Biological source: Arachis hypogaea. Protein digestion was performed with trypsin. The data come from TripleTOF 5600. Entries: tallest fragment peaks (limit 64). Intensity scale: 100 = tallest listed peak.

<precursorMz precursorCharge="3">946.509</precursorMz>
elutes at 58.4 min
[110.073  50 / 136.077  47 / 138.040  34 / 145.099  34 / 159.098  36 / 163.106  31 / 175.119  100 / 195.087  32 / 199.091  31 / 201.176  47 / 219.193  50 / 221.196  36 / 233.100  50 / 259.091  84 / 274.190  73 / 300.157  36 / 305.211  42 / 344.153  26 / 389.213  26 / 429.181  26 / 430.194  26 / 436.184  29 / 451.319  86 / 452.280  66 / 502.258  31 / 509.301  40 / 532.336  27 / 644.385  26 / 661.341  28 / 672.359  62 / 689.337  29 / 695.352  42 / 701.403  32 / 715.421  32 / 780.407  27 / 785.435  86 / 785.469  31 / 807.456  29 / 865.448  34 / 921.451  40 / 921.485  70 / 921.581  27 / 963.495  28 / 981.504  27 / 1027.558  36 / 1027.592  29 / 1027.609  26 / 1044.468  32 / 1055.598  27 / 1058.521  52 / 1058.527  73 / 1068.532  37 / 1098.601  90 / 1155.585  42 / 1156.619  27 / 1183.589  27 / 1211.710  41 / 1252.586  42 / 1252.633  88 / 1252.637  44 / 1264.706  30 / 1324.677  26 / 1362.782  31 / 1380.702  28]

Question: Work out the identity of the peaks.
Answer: 110.073 immonium H | 136.077 immonium Y | 175.119 y1 | 305.211 intact tag | 452.280 b1 | 509.301 b2 | 672.359 b3 | 785.435 b4 | 921.485 y9 | 1027.592 b6 | 1058.527 y10 | 1098.601 b7 | 1155.585 y11 | 1211.710 b8 | 1252.637 y12 | 1380.702 y14

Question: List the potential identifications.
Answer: (+304.21)-FGYLLEALDMGAPPHGGIAYGLDR, high, 99%

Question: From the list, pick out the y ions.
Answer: y1, y9, y10, y11, y12 and y14.